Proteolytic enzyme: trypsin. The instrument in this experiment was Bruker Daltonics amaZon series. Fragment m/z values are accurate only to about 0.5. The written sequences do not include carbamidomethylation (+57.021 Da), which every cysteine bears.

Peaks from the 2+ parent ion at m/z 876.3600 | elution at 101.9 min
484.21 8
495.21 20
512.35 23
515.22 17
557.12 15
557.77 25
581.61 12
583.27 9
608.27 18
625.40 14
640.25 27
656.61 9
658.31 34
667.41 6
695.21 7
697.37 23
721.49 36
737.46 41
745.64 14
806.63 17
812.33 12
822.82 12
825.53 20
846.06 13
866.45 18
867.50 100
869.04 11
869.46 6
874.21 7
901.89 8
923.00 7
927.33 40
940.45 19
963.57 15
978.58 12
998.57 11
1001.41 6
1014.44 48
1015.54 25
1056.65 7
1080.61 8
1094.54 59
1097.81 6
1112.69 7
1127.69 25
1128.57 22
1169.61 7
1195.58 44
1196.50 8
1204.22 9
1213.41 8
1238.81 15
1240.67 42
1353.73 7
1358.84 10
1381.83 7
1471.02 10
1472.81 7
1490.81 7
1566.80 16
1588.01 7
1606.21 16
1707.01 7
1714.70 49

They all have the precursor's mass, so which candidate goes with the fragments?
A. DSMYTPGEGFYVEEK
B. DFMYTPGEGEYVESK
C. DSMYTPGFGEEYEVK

B = DFMYTPGEGEYVESK. In terms of matched b and y ions, the counts are 2 for A, 11 for B and 2 for C.

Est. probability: 99%
Annotated peaks: 557.12: b4+; 608.27: y5-NH3+; 625.40: y5+; 640.25: b5-H2O+; 658.31: b5+; 737.46: b6-H2O+ or y6-NH3+; 745.64: y13++; 812.33: b7+; 867.50: prec-H2O++; 940.45: y8+; 998.57: b9+; 1094.54: y10+; 1195.58: y11+; 1196.50: y11+ isotope; 1358.84: y12+